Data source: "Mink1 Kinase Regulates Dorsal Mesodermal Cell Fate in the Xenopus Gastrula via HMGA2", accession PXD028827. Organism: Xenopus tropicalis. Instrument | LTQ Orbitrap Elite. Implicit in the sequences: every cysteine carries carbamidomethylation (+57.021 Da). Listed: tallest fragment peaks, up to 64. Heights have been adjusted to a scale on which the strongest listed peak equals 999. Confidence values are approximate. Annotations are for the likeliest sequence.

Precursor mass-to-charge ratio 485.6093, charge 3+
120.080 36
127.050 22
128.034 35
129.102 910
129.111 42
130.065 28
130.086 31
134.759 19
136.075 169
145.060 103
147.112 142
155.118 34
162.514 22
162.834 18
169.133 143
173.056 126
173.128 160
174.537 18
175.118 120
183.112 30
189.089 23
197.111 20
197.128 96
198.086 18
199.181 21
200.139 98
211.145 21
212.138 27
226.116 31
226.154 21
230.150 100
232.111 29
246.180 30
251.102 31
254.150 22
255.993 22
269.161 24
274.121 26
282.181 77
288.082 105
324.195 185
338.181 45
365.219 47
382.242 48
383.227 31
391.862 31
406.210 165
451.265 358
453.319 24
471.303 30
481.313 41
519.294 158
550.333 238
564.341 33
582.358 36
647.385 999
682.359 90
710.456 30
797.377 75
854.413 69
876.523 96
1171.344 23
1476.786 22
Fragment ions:
175.118  y1 +R
338.181  y2 +Y
451.265  y3 +L
550.333  y4 +V
647.385  y5 +P
324.195  y5(2+)
876.523  y7 +TK
200.139  b2 +KA
183.112  b2-NH3
269.161  b3-H3PO4
382.242  b4-H3PO4
481.313  b5-H3PO4
582.358  b6-H3PO4
710.456  b7-H3PO4
169.133  int(PV-CO)
197.128  int(PV)
212.138  int(TK-H2O)
226.154  int(KP)
230.150  int(TK)
129.111  imm. R
136.075  imm. Y
First choice: KAS(+79.97)IVTKPVLYR
Confidence: 98%
Elemental formula: C64H112N17O19P | Calculated monoisotopic mass: 1453.8058 Da | Precursor error: +0.2 ppm | Matched intensity: 50% | Precursor neutral mass: 1453.806 Da | Order not fixed by the main ion series: K1-A2, S3-V5, T6-K7